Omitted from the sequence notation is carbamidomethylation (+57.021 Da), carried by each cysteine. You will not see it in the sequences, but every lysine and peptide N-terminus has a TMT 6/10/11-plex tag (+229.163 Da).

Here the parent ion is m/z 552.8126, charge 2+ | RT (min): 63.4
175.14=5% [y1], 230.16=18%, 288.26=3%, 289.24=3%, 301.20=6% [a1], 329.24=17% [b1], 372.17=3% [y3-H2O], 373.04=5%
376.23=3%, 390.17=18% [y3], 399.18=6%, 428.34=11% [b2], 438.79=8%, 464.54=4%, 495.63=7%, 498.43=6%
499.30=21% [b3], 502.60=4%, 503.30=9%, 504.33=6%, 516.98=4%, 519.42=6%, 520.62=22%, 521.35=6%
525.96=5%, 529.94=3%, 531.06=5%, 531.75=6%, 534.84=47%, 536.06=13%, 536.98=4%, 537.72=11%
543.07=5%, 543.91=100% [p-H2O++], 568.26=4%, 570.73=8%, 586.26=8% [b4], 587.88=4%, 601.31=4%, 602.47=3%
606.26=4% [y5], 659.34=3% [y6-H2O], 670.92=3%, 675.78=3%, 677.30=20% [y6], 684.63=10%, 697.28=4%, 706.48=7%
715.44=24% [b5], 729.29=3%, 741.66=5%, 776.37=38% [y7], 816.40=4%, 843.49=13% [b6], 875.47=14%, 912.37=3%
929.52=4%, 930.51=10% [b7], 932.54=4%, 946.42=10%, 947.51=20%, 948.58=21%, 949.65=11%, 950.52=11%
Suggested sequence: VVASEQSR
Reliability: 0.99
Alternatives: n/a
Modifications: only the fixed ones
Elemental formula: C43[13C]4H82N13[15N]O16
Precursor mass error: -2.8 ppm
Backbone bonds with an ion: 7 of 7
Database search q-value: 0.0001
Measured neutral mass: 1103.611 Da
Stretches of unproven order: none

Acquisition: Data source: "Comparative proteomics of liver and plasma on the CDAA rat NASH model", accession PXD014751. Sample origin: Rattus norvegicus. The sample: strain: Han Wistar (RjHan:WI); time: 12 weeks on diet; diet: CDAA and CSAA animals mixed in one TMT plex. Peptides were generated by digestion with trypsin. Fragmentation by CID; spectra measured on Orbitrap Fusion Lumos. Fragment masses are of low resolution, good to about 0.5 m/z.